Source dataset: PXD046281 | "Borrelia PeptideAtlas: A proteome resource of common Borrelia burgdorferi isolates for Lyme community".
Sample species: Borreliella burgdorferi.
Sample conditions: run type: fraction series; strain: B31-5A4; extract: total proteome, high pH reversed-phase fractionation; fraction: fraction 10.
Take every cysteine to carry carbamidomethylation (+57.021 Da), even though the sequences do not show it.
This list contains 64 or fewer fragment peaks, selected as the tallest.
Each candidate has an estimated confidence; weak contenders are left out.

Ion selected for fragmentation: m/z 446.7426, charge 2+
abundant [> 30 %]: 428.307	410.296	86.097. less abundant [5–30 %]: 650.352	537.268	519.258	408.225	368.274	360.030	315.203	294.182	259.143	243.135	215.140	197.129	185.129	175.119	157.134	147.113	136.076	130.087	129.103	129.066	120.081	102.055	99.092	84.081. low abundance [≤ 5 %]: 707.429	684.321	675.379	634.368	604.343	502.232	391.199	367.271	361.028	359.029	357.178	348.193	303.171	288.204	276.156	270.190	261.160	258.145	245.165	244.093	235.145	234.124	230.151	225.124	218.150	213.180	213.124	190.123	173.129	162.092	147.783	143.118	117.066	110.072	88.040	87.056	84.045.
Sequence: [Acetyl]-ISIENFK
Posterior probability: 99%
Molecular formula: C41H65N9O13
Monoisotopic mass: 891.4702 Da
Error: +0.5 ppm
Cleavages seen: 5 of 6
Neutral mass: 891.471 Da
Residues the ladder does not order: I1-S2
Ion assignments:
ion	m/z
immonium E-H2O	84.045
immonium K-NH3	84.081
immonium L/I	86.097
immonium N	87.056
immonium E	102.055
immonium F	120.081
y1-H2O	129.103
y1-NH3	130.087
y1	147.113
a2	215.140
b2-H2O	225.124
b2	243.135
y2	294.182
int. IEN	357.178
y3-NH3	391.199
y3	408.225
y4-H2O	519.258
y4	537.268
y5	650.352